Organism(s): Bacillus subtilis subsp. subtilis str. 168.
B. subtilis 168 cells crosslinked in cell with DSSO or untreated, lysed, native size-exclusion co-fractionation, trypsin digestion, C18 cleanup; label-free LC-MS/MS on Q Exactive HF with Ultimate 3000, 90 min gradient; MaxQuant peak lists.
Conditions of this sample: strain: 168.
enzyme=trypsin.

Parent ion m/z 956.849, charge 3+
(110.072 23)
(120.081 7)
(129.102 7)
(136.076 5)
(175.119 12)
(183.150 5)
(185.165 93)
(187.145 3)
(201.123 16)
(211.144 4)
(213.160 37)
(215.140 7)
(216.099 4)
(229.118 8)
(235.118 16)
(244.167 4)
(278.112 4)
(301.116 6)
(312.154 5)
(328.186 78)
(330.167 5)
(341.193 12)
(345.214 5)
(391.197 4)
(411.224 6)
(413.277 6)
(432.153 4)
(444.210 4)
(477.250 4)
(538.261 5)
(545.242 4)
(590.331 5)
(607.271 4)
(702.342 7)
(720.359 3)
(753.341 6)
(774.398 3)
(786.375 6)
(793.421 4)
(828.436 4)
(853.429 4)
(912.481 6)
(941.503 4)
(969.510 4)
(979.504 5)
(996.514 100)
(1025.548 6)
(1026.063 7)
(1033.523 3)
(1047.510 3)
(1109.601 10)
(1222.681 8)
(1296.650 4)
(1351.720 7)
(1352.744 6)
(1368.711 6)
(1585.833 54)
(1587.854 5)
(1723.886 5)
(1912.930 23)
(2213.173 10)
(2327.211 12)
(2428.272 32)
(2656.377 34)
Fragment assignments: {"175.119": "y1 +R", "391.197": "y3 +SE", "538.261": "y4 +F", "786.375": "y6 +TF", "996.514": "y8 +PL", "1109.601": "y9 +I", "1222.681": "y10 +L", "1351.720": "y11 +E", "1585.833": "y13 +PH", "793.421": "y13 2+", "912.481": "y15 2+ +TH", "1025.548": "y17 2+ +LL", "2213.173": "y18 +Y", "2327.211": "y19 +N", "2428.272": "y20 +T", "2656.377": "y22 +DL", "213.160": "b2 +LV", "328.186": "b3 +D", "853.429": "y14-NH3 2+", "185.165": "a2", "183.150": "internal IP-CO", "187.145": "internal LT-CO", "201.123": "internal DL-CO", "211.144": "internal IP", "215.140": "internal LT", "216.099": "internal TN", "229.118": "internal DL", "235.118": "internal HP", "278.112": "internal NY", "312.154": "internal DLT-H2O", "330.167": "internal DLT", "444.210": "internal DLTN", "590.331": "internal PHELI", "110.072": "imm H", "120.081": "imm F", "136.076": "imm Y"}
Assignment: LVDLTNYLLTHPHELIPLTFFSER
Match confidence: firm, 99%
Close rivals: -
Modifications: none; Calculated mass: 2867.5222 Da; Share of listed intensity explained: 80%; Bonds covered: 16 of 23; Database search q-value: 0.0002; From protein: Purine biosynthesis transcriptional repressor PurR (purR, P37551); Species: Bacillus subtilis; Observed mass: 2867.525 Da; Order taken from the database: L1-V2, T10-H11, P12-H13, P17-L18, T19-F20, S22-E23